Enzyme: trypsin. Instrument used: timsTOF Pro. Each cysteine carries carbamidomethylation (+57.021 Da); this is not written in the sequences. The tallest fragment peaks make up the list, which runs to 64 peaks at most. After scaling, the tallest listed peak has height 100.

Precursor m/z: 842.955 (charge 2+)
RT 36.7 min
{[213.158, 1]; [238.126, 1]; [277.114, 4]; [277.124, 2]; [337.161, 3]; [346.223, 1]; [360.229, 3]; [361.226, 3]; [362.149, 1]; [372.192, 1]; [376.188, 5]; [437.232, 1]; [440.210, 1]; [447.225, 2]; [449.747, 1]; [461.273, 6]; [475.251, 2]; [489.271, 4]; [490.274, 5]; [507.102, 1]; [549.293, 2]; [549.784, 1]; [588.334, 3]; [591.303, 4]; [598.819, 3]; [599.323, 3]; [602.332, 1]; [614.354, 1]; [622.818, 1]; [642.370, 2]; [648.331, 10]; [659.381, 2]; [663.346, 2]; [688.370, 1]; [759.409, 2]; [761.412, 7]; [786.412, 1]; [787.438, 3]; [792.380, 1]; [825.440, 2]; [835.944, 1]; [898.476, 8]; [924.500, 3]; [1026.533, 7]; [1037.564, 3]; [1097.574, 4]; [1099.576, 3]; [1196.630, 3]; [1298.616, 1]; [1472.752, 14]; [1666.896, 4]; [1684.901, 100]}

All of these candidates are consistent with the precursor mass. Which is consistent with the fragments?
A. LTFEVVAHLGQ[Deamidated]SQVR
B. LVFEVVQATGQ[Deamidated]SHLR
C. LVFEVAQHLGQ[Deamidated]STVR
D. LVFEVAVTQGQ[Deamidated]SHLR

Chosen: C (LVFEVAQHLGQ[Deamidated]STVR). Matched ions (b and y): 4 for A, 11 for B, 21 for C and 13 for D.

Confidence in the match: good
Marked peaks: 213.16 = b2 | 337.16 = AQH internal | 360.23 = b3 | 376.19 = VFE internal | 447.23 = FEVA internal | 449.75 = y8 2+ | 461.27 = a4 | 489.27 = b4 | 549.29 = y10 2+ | 588.33 = b5 | 591.30 = y5 | 598.82 = y11 2+ | 599.32 = y11 2+ M+1 | 648.33 = y6 | 659.38 = b6 | 663.35 = y12 2+ | 761.41 = y7 | 786.41 = y14 2+ | 787.44 = b7 | 898.48 = y8 | 924.50 = b8 | 1026.53 = y9 | 1037.56 = b9 | 1097.57 = y10 | 1196.63 = y11 | 1472.75 = y13 | 1684.90 = prec